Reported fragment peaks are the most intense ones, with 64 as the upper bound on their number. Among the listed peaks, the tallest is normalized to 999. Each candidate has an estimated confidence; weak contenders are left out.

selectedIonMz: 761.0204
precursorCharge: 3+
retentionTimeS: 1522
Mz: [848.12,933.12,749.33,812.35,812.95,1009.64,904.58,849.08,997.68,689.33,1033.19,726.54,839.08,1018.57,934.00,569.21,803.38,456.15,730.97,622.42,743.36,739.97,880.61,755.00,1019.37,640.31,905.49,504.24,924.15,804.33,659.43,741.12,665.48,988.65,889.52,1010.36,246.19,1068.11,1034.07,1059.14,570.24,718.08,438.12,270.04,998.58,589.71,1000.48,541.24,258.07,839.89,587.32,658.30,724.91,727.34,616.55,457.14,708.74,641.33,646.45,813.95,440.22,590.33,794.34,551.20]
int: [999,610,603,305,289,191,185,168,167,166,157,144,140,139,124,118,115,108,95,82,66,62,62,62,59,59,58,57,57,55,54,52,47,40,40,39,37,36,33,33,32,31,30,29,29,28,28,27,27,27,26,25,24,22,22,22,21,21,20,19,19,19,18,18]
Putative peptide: ESAEGLATAC(cam)LHHTPSDEEVK [0.99]
Calculated monoisotopic mass: 2280.0328 Da; Precursor error: +2.9 ppm; Bond coverage: 11 of 20; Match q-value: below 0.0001; Source protein: Alpha/beta hydrolase (B2M23_19705, A0AAC9QY62); Taxon: Eubacterium limosum; Order taken from the database: E1-S2, G5-L6, T8-A9, H12-T14, P15-D17, V20-K21
Peak identities:
246.19: y2
456.15: b5-H2O
457.14: b5-H2O M+1
504.24: y4
569.21: b6-H2O
570.24: b6-H2O M+1
587.32: b6
589.71: y10++
622.42: y17+++
640.31: b7-H2O
641.33: b7-H2O M+1
646.45: y11++
658.30: b7
726.54: y12++
730.97: b14-H2O++
739.97: b14++
803.38: y7
804.33: y7 M+1
812.35: y14++
839.08: y15-H2O++
848.12: y15++
889.52: b17++
904.58: y16++ or y8
933.12: y17++
997.68: y18++
1009.64: b19-H2O++
1018.57: b19++
1033.19: y19++

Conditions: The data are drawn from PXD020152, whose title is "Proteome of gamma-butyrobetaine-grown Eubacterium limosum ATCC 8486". The sample originates from Eubacterium limosum. Proteome of Eubacterium limosum grown on gamma-butyrobetaine to identify enzymes for its demethylation. Four biological replicate cultures were analyzed; comparison to lactate-grown cells comes from earlier datasets. Experimental condition: strain: ATCC 8486; genome: CP019962.1; material: cells; treatment: gamma-butyrobetaine as growth substrate; dose: 50 mM; medium: defined anaerobic low salt medium. Protein digestion was performed with trypsin. MS instrument: Orbitrap Fusion. Expect fragment mass errors of up to 0.5 m/z.